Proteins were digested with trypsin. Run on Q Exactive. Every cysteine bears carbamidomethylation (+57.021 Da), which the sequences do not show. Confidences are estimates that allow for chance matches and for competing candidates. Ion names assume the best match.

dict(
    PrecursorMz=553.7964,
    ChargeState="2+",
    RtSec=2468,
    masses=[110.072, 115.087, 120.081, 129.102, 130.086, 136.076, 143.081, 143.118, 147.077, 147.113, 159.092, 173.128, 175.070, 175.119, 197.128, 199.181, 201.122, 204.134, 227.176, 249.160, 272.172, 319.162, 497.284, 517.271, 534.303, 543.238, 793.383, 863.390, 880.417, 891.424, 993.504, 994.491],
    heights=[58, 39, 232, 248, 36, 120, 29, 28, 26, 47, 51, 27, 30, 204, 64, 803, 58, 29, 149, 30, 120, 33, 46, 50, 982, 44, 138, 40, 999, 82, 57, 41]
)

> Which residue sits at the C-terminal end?
That is arginine (R).

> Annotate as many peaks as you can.
175.119 y1 | 534.303 y4 | 793.383 y7 | 880.417 y8 | 993.504 y9 | 227.176 b2 | 863.390 y8-17 | 199.181 a2 | 147.077 internal-SS-28 | 173.128 internal-IS-28 | 175.070 internal-SS | 197.128 internal-PV | 201.122 internal-IS | 136.076 Imm-Y

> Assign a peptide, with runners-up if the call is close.
IISSGDPVYR [very high]